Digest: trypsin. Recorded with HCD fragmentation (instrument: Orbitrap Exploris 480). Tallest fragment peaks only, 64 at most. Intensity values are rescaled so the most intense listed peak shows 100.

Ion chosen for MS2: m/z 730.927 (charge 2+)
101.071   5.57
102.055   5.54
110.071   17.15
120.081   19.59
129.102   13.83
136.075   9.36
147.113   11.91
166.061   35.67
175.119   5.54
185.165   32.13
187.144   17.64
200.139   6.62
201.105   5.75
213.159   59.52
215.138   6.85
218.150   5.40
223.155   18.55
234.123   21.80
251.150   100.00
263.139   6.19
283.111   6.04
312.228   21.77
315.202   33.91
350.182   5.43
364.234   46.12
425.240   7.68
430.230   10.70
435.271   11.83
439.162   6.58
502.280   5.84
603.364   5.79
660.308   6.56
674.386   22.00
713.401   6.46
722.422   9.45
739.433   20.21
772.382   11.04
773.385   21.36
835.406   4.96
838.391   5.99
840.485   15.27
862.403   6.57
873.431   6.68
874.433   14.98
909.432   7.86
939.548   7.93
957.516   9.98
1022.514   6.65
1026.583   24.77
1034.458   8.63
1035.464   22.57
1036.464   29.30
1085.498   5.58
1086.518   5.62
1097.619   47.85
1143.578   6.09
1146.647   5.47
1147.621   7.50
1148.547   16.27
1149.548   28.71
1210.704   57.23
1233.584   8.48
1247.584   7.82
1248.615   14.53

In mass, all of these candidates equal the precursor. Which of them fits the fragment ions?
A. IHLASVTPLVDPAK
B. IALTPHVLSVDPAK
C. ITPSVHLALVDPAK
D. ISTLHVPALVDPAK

Answer: A
Matched b and y ion counts: 16 for A, 6 for B, 7 for C and 6 for D.

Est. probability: 99%
Peak identities: [(147.113, "y1"), (218.150, "y2"), (315.202, "y3"), (430.230, "y4"), (739.433, "y7"), (840.485, "y8"), (939.548, "y9"), (1026.583, "y10"), (1097.619, "y11"), (1210.704, "y12"), (674.386, "y13^2"), (251.150, "b2"), (364.234, "b3"), (435.271, "b4"), (722.422, "b7"), (1146.647, "b11"), (129.102, "y1-H2O"), (200.139, "y2-H2O"), (603.364, "b6-H2O"), (223.155, "a2"), (185.165, "int LV-CO"), (213.159, "int LV"), (425.240, "int PLVD"), (110.071, "imm H")]